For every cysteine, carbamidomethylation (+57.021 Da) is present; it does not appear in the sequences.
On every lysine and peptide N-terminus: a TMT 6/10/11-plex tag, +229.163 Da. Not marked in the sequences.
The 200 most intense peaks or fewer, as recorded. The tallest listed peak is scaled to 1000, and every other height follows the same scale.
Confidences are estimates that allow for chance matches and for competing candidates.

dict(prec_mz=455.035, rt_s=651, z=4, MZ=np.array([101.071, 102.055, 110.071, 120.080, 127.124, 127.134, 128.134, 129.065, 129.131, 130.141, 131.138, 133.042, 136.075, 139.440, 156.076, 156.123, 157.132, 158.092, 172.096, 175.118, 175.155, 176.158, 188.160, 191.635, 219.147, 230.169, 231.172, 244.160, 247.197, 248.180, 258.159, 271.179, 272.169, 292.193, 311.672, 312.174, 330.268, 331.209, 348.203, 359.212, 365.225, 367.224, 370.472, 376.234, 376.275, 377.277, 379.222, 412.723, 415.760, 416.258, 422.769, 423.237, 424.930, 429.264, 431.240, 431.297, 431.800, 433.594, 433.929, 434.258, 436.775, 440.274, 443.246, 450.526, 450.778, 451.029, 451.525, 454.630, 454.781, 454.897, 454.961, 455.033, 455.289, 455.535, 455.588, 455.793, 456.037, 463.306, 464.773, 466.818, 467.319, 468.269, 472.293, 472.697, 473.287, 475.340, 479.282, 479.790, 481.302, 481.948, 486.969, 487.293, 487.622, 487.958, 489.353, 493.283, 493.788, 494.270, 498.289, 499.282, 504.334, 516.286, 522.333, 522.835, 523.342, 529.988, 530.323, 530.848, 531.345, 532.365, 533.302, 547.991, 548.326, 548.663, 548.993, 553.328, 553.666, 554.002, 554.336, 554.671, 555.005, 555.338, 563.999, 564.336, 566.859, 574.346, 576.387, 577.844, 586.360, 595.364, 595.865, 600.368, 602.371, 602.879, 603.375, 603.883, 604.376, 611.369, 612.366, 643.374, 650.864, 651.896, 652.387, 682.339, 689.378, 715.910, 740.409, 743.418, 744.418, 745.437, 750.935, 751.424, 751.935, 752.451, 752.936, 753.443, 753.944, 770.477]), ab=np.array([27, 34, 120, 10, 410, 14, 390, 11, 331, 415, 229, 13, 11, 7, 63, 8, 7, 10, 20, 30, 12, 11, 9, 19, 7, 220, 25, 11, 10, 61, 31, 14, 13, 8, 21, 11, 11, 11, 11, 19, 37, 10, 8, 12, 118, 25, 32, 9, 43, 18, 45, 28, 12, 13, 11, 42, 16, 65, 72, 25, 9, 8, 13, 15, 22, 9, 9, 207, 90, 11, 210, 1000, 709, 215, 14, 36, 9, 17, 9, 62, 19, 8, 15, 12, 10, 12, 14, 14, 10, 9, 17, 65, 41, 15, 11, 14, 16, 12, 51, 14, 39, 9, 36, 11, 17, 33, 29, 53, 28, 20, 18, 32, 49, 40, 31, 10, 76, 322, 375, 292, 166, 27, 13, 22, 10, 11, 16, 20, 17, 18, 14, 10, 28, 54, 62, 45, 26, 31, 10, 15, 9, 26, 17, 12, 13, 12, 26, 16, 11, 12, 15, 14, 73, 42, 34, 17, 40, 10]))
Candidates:
* ERLEQAKQK (prob. 0.99)
Theoretical neutral mass: 1816.1139 Da
Intensity explained: 52%
Bonds covered: 8 of 8
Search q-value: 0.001
Source protein: Laminin subunit alpha-4 (LAMA4, A0A8V0YSK9)
Species: Gallus gallus
Annotated peaks:
101.071	Q immonium
102.055	E immonium
127.124	reporter
127.134	reporter
128.134	reporter
129.131	reporter
130.141	reporter
131.138	reporter
230.169	tag ion
231.172	tag ion M+1
244.160	y2-NH3^2
258.159	b2^2
359.212	b1
376.275	y1
377.277	y1 M+1
379.222	b4^2
431.297	y3^2
431.800	y3^2 M+1
443.246	b5^2
450.526	prec-H2O^4
450.778	prec-NH3^4
451.029	prec-NH3^4 M+1
455.033	prec^4
455.289	prec^4 M+1
466.818	y4^2
467.319	y4^2 M+1
486.969	y8^3
498.289	b2-NH3
504.334	y2
522.333	y5-NH3^2
522.835	y5-NH3^2 M+1
530.848	y5^2
531.345	y5^2 M+1
586.360	y6-H2O^2
595.364	y6^2
595.865	y6^2 M+1
611.369	b3-NH3
651.896	y7^2
740.409	b4-NH3

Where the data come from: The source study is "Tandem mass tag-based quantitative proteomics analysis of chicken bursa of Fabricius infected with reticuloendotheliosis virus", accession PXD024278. Sampled organism(s): Gallus gallus. The sample: strain: specific-pathogen-free chicken; material: bursa of Fabricius; fraction: 5. Proteolysis was carried out with trypsin. Spectra were recorded on Q Exactive Plus using HCD fragmentation.